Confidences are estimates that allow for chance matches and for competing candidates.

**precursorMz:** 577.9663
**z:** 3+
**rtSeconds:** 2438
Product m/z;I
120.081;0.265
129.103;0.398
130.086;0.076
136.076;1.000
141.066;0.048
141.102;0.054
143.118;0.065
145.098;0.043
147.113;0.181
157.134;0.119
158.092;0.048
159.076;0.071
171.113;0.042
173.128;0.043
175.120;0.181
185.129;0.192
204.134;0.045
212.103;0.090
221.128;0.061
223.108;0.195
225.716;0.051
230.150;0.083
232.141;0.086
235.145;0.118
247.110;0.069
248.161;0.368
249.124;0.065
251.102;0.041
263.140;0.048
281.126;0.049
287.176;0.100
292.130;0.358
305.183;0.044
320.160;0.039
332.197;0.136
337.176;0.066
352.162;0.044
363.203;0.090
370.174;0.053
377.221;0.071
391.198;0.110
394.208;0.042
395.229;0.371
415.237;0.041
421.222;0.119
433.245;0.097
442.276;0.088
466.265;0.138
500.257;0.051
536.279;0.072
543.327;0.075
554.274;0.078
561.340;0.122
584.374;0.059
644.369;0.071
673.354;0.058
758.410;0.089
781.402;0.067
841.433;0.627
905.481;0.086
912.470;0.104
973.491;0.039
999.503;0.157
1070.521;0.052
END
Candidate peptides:
  GAYVIGTASAPAHDFVR (near certain)
Modified residues: none | Chemical formula: C78H118N22O23 | Precursor mass error: +1.8 ppm | Bond coverage: 8 of 16
Annotated peaks:
120.081  imm F
136.076  imm Y
141.066  int. GT-H2O
143.118  int. IG-CO
158.092  y1-NH3
159.076  int. GT
171.113  int. IG
175.120  y1
235.145  int. YV-CO
263.140  int. YV
292.130  b3
337.176  y5 2+
363.203  a4
391.198  b4
421.222  y7 2+
433.245  int. YVIG
500.257  y9 2+
536.279  y4
673.354  y5
841.433  y7
912.470  y8
999.503  y9

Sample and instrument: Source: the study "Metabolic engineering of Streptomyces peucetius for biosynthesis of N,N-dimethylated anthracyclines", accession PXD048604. The sample comes from Streptomyces peucetius subsp. caesius. Proteins were subjected to digestion with trypsin. The peptide ions were fragmented by HCD; the mass spectrometer was Q Exactive HF.